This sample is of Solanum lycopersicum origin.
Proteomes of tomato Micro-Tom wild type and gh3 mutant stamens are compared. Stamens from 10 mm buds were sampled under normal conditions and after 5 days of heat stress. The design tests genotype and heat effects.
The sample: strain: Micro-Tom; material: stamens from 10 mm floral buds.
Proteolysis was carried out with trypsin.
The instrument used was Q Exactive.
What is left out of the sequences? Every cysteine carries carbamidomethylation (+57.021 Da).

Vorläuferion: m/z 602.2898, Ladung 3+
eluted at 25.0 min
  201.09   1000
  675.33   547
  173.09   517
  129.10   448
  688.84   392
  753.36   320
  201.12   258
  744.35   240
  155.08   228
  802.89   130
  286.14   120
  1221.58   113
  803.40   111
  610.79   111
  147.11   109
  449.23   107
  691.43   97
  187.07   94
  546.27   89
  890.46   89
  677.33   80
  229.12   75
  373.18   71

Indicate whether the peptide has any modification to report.
No reportable modification.

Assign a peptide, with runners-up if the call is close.
AEVEGVENSSKPESGSAK, confident, 99%

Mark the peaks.
147.11 = y1, 449.23 = y5, 675.33 = y7, 890.46 = y9, 546.27 = y11^2, 610.79 = y12^2, 688.84 = y14^2, 753.36 = y15^2, 802.89 = y16^2, 201.09 = b2, 129.10 = y1-18, 201.12 = y2-17, 744.35 = y15-18^2, 173.09 = a2, 187.07 = int. EG, 229.12 = int. EV, 286.14 = int. VEG

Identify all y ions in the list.
y1, y5, y7, y9, y11, y12, y14, y15 and y16.